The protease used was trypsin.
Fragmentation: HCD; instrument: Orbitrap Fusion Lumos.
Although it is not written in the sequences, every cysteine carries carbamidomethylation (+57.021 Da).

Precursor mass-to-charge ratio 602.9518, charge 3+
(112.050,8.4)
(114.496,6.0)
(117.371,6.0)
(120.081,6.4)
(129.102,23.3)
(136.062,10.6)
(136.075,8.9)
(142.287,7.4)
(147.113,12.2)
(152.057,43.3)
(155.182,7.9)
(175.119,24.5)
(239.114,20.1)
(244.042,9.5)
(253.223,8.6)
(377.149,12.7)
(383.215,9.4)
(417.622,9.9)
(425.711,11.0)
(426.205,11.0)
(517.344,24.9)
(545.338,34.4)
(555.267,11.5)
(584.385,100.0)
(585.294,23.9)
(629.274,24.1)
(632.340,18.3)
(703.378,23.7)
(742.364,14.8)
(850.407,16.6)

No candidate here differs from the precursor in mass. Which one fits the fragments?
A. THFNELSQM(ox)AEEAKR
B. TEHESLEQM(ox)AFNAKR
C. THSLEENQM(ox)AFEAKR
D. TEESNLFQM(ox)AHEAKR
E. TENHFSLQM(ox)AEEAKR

Pick A, THFNELSQM(ox)AEEAKR. b and y ions matched: 8 for A, 1 for B, 2 for C, 1 for D and 6 for E.

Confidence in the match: confident
Fragment matches:
| m/z | ion |
|---|---|
| 175.119 | y1 |
| 632.340 | y5 |
| 703.378 | y6 |
| 850.407 | y7 |
| 425.711 | y7++ |
| 239.114 | b2 |
| 629.274 | b5 |
| 742.364 | b6 |
| 120.081 | immonium F |